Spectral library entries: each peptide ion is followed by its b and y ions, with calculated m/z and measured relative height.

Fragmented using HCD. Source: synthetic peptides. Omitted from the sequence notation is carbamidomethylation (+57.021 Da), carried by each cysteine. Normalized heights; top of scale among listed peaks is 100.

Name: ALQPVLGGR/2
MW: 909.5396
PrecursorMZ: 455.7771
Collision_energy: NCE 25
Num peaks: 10
185.128 17 b2
251.161 2 y5^2+
289.162 9 y3
299.687 6 y6^2+
313.187 14 b3
363.716 3 y7^2+
402.246 6 y4
501.314 3 y5
598.367 100 y6
726.426 11 y7

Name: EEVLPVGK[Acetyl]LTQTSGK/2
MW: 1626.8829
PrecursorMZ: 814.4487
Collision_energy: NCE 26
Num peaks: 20
204.134 1 y2
259.092 19 b2
291.166 2 y3
358.161 42 b3
392.214 3 y4
471.245 8 b4
520.273 2 y5
568.298 1 b5
579.330 52 y11^2+
621.320 6 y6
635.872 19 y12^2+
667.366 1 b6
734.404 7 y7
894.493 2 b8
904.510 2 y8
961.531 18 y9
1060.600 5 y10
1157.652 100 y11
1270.737 9 y12
1369.805 2 y13

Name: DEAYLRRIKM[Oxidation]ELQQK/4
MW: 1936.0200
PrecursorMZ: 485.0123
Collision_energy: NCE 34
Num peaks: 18
147.113 24 y1
245.077 23 b2
275.171 5 y2
316.114 1 b3
403.230 5 y3
449.263 1 y10^3+
452.735 1 b7^2+
486.957 1 y11^3+
512.273 2 b12^3+
516.314 5 y4
541.312 15 y12^3+
554.959 1 b13^3+
564.991 100 y13^3+
573.325 4 b9^2+
608.005 17 y14^3+
645.357 4 y5
711.364 3 b11^2+
831.935 2 b13^2+

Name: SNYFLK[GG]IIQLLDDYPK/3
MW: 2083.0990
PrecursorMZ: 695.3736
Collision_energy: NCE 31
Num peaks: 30
147.113 9 y1
202.082 100 b2
244.166 65 y2
365.146 41 b3
375.687 3 y6^2+
407.229 28 y3
432.229 2 y7^2+
434.222 1 b6^2+
496.258 2 y8^2+
512.214 14 b4
522.256 23 y4
547.306 1 b8^2+
552.800 2 y9^2+
625.298 14 b5
637.283 42 y5
730.411 13 y11^2+
750.367 60 y6
786.953 10 y12^2+
860.488 5 y13^2+
863.451 53 y7
867.436 14 b6
942.019 2 y14^2+
980.520 18 b7
991.509 37 y8
1093.604 4 b8
1104.594 25 y9
1217.678 13 y10
1221.663 2 b9
1459.816 3 y11
1572.900 1 y12

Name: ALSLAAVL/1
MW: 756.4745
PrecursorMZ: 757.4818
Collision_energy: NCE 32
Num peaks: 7
185.128 25 b2
231.170 9 y2
272.160 100 b3
385.245 25 b4
456.282 69 b5
527.319 77 b6
626.387 18 b7

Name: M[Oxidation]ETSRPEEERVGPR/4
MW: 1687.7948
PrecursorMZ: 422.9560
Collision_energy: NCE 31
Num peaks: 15
175.119 9 y1
272.172 2 y2
277.085 1 b2
292.685 11 y5^2+
329.193 11 y3
356.853 9 y9^3+
357.206 64 y6^2+
408.886 8 y10^3+
421.728 16 y7^2+
428.262 8 y4
437.897 48 y11^3+
471.580 100 y12^3+
486.249 9 y8^2+
514.594 52 y13^3+
534.775 44 y9^2+

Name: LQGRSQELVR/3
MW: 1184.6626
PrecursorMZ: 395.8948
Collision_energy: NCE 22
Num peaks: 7
175.119 1 y1
242.150 8 b2
274.187 1 y2
387.271 2 y3
472.767 100 y8^2+
516.314 2 y4
536.797 67 y9^2+

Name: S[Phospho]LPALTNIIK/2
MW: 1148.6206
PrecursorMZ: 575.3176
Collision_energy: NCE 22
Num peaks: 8
147.113 2 y1
281.090 4 b2
435.276 100 y8^2+
487.324 1 y4
588.372 5 y5
701.456 4 y6
772.493 4 y7
869.545 22 y8

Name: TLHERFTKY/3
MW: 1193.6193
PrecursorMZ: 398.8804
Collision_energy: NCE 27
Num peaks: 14
182.081 13 y1
215.139 9 b2
310.176 3 y2
319.174 1 b5^2+
352.198 3 b3
357.700 2 y5^2+
392.709 1 b6^2+
422.222 11 y6^2+
443.233 2 b7^2+
490.751 100 y7^2+
507.280 5 b8^2+
547.293 11 y8^2+
714.393 1 y5
843.436 4 y6

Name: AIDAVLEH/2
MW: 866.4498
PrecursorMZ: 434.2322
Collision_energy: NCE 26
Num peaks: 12
156.077 18 y1
185.128 39 b2
285.119 12 y2
300.155 15 b3
371.193 5 b4
398.203 17 y3
398.714 5 y7^2+
470.261 2 b5
497.272 13 y4
568.309 17 y5
683.336 100 y6
796.420 1 y7